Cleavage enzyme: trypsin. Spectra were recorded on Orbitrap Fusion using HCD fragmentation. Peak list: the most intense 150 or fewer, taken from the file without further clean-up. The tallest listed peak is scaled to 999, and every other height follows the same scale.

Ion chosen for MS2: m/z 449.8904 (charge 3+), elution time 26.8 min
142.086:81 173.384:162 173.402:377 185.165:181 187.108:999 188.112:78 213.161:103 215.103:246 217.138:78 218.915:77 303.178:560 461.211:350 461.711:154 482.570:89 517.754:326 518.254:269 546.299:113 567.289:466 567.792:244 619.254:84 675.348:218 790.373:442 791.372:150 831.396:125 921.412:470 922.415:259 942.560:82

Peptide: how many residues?
11 amino acid residues.

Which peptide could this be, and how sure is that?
{"DVVLMDEKDQR": 0.99}

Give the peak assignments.
187.11 is a2; 303.18 is y2; 921.41 is y7; 567.29 is y9²⁺; 790.37 is y6; 461.21 is y7²⁺; 517.75 is y8²⁺; 518.25 is y8²⁺ M+1; 922.42 is y7 M+1; 215.10 is b2; 567.79 is y9²⁺ M+1; 675.35 is y5; 185.17 is internal VL-CO; 461.71 is y7²⁺ M+1; 791.37 is y6 M+1; 546.30 is y4; 213.16 is internal VL; 188.11 is a2 M+1

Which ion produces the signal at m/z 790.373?
m/z 790.373 = y6; the last 6 residues (DEKDQR), charge 1+.

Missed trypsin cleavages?
Yes, 1; the enzyme did not cut after K8.